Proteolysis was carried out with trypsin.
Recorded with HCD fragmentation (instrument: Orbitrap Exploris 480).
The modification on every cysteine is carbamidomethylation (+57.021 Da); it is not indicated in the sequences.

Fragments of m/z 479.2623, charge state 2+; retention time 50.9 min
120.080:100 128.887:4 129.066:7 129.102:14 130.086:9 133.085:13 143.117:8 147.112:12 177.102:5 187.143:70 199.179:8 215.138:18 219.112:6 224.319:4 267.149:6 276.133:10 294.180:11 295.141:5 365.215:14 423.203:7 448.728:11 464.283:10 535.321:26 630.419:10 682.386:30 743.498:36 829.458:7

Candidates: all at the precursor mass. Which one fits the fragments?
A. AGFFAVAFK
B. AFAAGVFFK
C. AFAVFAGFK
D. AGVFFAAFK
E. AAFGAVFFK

A
A count of matched b and y ions gives 10 for A, 3 for B, 3 for C, 5 for D and 2 for E.

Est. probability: 0.99
Fragment matches:
mz,ion
147.112,y1
294.180,y2
365.215,y3
464.283,y4
535.321,y5
682.386,y6
829.458,y7
129.066,b2
276.133,b3
423.203,b4
129.102,y1-H2O
130.086,y1-NH3
219.112,internal FA
267.149,internal FF-CO
295.141,internal FF
120.080,immonium F